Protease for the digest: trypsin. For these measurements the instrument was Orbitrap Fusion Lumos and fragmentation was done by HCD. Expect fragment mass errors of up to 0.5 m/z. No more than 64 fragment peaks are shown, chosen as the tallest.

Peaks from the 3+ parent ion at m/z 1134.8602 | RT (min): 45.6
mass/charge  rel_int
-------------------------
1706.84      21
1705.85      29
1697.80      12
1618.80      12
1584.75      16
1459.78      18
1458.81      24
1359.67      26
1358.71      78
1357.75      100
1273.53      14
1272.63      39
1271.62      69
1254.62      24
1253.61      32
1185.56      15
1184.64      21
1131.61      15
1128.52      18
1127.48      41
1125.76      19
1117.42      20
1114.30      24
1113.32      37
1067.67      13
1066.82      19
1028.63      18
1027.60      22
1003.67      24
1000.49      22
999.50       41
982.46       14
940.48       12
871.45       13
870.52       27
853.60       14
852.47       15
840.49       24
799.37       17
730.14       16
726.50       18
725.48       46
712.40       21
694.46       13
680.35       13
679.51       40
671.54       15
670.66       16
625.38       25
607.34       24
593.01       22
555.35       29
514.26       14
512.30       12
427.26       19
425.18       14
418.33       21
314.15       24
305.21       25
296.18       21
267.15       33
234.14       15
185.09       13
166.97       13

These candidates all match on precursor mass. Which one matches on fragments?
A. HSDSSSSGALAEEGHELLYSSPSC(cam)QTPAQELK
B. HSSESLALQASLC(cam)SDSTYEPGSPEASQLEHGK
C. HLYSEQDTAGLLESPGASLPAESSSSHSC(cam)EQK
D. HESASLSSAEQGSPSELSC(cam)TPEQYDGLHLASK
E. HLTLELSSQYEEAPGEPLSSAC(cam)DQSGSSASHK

D, peptide HESASLSSAEQGSPSELSC(cam)TPEQYDGLHLASK. Counting the matched b and y ions gives 6 for A, 2 for B, 1 for C, 30 for D and 2 for E.

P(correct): 99%
Peak identities: 1357.75 y12 | 1358.71 y12+i | 1271.62 b13 | 725.48 y7 | 999.50 b10 | 1127.48 b11 | 1272.63 b13+i | 267.15 b2 | 1253.61 b13-H2O | 1705.85 y15 | 555.35 y5 | 870.52 b9 | 305.21 y3 | 625.38 b6 | 840.49 y8 | 1003.67 y9 | 1458.81 y13 | 607.34 b6-H2O or y16^3 | 593.01 b12^2 | 1000.49 b10+i | 418.33 y4 | 1706.84 y15+i | 1184.64 b12 | 712.40 b7 | 1066.82 y19^2 | 1459.78 y13+i | 726.50 y7+i | 1128.52 b11+i | 799.37 b8 | 1584.75 b16 | 730.14 y13^2 | 1185.56 b12+i | 852.47 b9-H2O | 1131.61 y10 | 234.14 y2 | 425.18 b4 | 871.45 b9+i | 694.46 b7-H2O | 1618.80 y14 | 512.30 b5 | 1697.80 b17